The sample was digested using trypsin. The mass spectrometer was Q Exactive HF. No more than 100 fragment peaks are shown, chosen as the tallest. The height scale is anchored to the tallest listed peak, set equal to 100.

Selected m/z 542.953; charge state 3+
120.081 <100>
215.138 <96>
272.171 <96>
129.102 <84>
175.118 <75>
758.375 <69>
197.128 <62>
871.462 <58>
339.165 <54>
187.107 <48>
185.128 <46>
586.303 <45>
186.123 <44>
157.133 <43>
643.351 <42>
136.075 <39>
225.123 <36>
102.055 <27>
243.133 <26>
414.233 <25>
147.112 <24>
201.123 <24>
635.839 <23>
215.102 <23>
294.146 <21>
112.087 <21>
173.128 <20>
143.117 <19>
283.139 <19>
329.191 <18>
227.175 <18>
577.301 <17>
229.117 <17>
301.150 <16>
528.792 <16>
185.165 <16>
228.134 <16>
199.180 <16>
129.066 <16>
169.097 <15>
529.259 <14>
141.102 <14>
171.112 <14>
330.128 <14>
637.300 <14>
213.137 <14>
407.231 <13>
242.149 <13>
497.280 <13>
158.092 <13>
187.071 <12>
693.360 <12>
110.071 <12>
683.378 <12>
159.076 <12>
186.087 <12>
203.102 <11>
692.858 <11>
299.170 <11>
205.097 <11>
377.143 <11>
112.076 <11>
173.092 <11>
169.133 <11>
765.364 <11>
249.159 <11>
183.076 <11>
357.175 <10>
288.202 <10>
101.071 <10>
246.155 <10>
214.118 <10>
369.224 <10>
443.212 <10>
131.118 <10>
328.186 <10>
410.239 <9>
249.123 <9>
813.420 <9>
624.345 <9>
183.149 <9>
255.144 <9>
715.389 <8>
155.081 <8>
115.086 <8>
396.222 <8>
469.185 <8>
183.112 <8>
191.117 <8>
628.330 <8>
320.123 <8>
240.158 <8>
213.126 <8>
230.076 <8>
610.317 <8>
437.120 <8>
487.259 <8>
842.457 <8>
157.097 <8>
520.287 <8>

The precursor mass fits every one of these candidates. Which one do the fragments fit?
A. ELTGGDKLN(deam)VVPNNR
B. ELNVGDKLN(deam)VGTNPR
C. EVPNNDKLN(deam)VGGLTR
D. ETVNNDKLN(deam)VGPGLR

Option B. How many b and y ions match? 4 for A, 11 for B, 2 for C and 2 for D.

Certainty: very high, 98%
What each peak is: a(1) = 102.055, Imm-R-NH3 = 112.087, y(1)-NH3 = 158.092, y(1) = 175.118, a(2) = 215.138, b(2)-H2O = 225.123, b(2) = 243.133, y(2)-NH3 = 255.144, y(2) = 272.171, internal-GDK = 301.150, internal-LN(deam)V = 328.186, b(3)-H2O = 339.165, b(3) = 357.175, internal-GDKL = 414.233, y(4) = 487.259, y(11)-H2O^2 = 577.301, y(11)^2 = 586.303, y(12)^2 = 635.839, y(6) = 643.351, y(13)^2 = 692.858, y(13)^2 iso1 = 693.360, y(7) = 758.375, y(8) = 871.462